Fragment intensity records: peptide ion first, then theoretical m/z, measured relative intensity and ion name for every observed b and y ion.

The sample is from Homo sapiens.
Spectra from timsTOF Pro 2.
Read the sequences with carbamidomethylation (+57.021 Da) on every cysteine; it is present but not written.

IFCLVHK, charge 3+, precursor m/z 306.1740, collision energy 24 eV
284.172 62 y2
328.681 100 y5++
383.240 55 y3
421.190 32 b3
496.324 67 y4
656.355 39 y5

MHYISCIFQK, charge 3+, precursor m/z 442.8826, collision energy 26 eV
269.107 100 b2
275.171 100 y2
422.240 84 y3
432.170 63 b3
535.324 92 y4
545.254 75 b4
695.354 56 y5
782.387 54 y6
792.317 64 b6

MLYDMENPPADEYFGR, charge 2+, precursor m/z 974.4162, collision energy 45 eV
232.140 6 y2
245.132 12 b2
379.209 29 y3
408.195 31 b3
523.222 20 b4
542.272 25 y4
654.263 25 b5
671.315 20 y5
783.305 36 b6
786.342 36 y6
857.379 13 y7
897.348 27 b7
954.432 36 y8
994.401 30 b8
1051.484 100 y9
1162.491 15 b10
1165.527 42 y10
1277.518 20 b11
1294.570 41 y11
1425.610 12 y12
1540.637 17 y13

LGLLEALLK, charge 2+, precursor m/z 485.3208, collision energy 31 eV
260.197 14 y2
284.197 7 b3
373.281 13 y3
397.281 9 b4
444.318 13 y4
526.324 5 b5
573.361 16 y5
597.361 18 b6
686.445 100 y6
710.445 10 b7
799.529 27 y7
856.550 47 y8

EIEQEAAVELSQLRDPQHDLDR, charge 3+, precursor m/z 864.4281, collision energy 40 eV
372.177 51 b3
500.235 30 b4
629.278 77 b5
696.853 33 y11++
700.315 18 b6
740.369 53 y12++
771.352 23 b7
796.911 66 y13++
861.432 100 y14++
880.427 48 y7
910.966 51 y15++
946.485 41 y16++
982.003 76 y17++
1046.525 26 y18++
1110.554 67 y19++
1175.075 78 y20++

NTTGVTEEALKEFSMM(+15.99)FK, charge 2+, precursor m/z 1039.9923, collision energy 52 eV
374.167 46 b4
473.235 71 b5
572.257 76 y4
574.283 67 b6
659.289 100 y5
703.326 64 b7
806.358 41 y6
832.368 39 b8
903.405 58 b9
935.400 59 y7
1016.490 44 b10
1063.495 27 y8
1247.616 38 y10
1273.627 61 b12
1376.659 60 y11
1507.728 23 b14
1606.749 8 y13

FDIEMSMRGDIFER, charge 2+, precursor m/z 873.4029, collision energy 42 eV
451.230 49 y3
505.229 100 b4
564.314 66 y4
679.341 64 y5
854.342 80 b7
892.464 57 y7
1182.492 70 b10
1241.577 85 y10

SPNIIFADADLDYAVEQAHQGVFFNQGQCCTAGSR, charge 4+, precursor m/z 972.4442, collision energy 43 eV
299.135 26 b3
319.172 60 y3
412.219 74 b4
470.192 91 y8++
491.257 39 y5
525.303 75 b5
562.732 96 y10++
619.754 71 y11++
651.288 34 y6
672.372 37 b6
693.288 71 y12++
766.822 64 y13++
811.319 100 y7
858.436 39 b8
939.377 65 y8
996.399 52 y9
1035.992 55 b19++
1044.500 19 b10
1076.974 50 y19++
1124.457 56 y10
1128.532 32 b21++
1141.495 26 y20++
1178.066 55 b22++
1191.029 61 y21++
1238.500 6 y11
1272.611 22 b12
1365.593 41 y24++
1382.156 34 b25++
1608.199 31 y29++

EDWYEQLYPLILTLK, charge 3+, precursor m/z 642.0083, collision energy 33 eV
399.278 40 y7++
431.156 32 b3
474.329 22 y4
587.413 23 y5
594.219 44 b4
601.381 20 y10++
700.497 42 y6
723.262 30 b5
797.549 100 y7
840.474 15 y13++
851.321 39 b6
960.613 32 y8
964.405 29 b7
1127.468 23 b8